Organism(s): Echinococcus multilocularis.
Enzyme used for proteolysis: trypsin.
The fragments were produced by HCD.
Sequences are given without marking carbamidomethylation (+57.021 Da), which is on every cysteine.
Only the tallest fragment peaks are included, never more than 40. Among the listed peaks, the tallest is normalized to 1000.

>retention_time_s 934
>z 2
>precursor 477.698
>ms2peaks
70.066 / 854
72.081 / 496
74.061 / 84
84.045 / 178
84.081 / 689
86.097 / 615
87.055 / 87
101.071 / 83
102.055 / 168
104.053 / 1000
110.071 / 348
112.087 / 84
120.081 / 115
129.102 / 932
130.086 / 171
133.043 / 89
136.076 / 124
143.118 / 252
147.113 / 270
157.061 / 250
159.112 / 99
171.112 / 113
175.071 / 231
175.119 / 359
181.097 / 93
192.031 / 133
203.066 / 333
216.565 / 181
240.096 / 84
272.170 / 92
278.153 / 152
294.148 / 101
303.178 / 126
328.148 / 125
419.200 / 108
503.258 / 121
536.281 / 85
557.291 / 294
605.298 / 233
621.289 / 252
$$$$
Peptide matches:
* SDM(+15.99)PTEMK, 65%
* SDMPTEM(+15.99)K, 35%
Too few site-determining ions to place the modification firmly.
Protein: Tegumental protein (EmuJ_000372400, A0A068XW45) | Residues: 11-18 | Species: Echinococcus multilocularis | Observed mass: 953.381 Da
Peak identities for the leading candidate: y1 (147.113) | y2 (278.153) | y5 (605.298) | b2 (203.066) | y1-H2O (129.102) | y1-NH3 (130.086) | y5-H2O²⁺ (294.148) | a2 (175.071) | internal PTE (328.148) | P immonium (70.066) | T immonium (74.061) | E-H2O immonium (84.045) | K-NH3 immonium (84.081) | E immonium (102.055) | M immonium (104.053)